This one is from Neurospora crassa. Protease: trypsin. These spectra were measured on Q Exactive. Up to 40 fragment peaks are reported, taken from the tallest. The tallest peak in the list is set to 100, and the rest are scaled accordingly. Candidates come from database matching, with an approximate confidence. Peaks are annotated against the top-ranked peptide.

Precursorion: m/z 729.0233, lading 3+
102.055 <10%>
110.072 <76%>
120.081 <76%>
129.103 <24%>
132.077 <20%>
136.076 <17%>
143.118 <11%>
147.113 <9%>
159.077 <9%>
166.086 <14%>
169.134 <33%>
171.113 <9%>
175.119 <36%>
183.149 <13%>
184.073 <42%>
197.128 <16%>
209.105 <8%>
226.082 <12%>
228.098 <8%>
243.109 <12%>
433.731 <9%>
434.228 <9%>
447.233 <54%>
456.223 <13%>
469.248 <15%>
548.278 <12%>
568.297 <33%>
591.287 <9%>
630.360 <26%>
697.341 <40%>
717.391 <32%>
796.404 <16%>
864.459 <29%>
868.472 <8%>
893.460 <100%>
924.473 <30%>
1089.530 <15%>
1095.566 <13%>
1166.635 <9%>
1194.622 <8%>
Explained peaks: 175.119 y1 +R, 568.297 y4 +HQQ, 697.341 y5 +E, 796.404 y6 +V, 893.460 y7 +P, 447.233 y7(2+), 159.077 b2 +TG, 228.098 b3-H3PO4, 456.223 b9-H3PO4(2+), 1095.566 b11-H3PO4, 548.278 b11-H3PO4(2+), 1194.622 b12-H3PO4, 143.118 AV-CO internal, 169.134 VP-CO internal, 171.113 AV internal, 197.128 VP internal, 591.287 PVEHQ internal, 102.055 immonium E, 110.072 immonium H, 120.081 immonium F
Ranking:
1. TGS[+79.9663]PEGRFPIAVPVEHQQR [near certain, 98%]
Modifications: phosphorylation on S3
Molecular formula: C92H146N29O31P
Error: +0.2 ppm
Bond coverage: 6 of 18
Neutral mass: 2184.048 Da
Stretches of unproven order: T1-G2, S3-V12, H16-Q18